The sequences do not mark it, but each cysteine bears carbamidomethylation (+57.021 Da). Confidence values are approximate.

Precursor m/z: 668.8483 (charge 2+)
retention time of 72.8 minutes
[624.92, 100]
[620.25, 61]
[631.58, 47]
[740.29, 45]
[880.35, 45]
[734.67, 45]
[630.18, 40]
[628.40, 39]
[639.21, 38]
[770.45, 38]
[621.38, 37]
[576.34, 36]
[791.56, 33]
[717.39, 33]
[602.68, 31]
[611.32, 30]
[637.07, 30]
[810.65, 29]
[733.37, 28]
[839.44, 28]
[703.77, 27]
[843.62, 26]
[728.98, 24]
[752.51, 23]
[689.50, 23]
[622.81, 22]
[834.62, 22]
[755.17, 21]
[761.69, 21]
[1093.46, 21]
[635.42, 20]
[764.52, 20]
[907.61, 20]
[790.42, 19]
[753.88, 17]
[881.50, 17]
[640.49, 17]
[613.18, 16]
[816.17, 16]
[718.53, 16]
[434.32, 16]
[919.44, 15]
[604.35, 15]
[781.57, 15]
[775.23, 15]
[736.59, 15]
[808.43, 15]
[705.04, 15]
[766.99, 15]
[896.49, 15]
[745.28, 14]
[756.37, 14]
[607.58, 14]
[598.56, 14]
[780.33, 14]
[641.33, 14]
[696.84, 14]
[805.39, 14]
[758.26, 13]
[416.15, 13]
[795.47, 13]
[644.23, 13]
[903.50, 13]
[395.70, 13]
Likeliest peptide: DKNVFIWTKEG
Match probability: 99%
Formula: C62H93N15O18
Matched intensity: 23%
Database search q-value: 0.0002
Observed mass: 1335.682 Da
Order not shown by the fragments: N3-V4, T8-E10
Annotated peaks: y5 at 620.25, b10++ at 631.58, y7 at 880.35, b6 at 717.39, y10++ at 611.32, y6 at 733.37, y9 at 1093.46, y7 M+1 at 881.50, b6 M+1 at 718.53, y4 at 434.32, b5 at 604.35, y4-H2O at 416.15, b7 at 903.50

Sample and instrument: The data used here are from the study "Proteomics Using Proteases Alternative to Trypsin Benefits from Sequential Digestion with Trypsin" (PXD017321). Sample origin: Schizosaccharomyces pombe OY26. Experimental condition: strain: oy26; material: whole cell lysate; extract: in-gel digest with AspN. Digestion protease: Asp-N. Peptides were fragmented with CID and the spectra were recorded on LTQ Orbitrap Elite. Fragment m/z values are accurate only to about 0.5.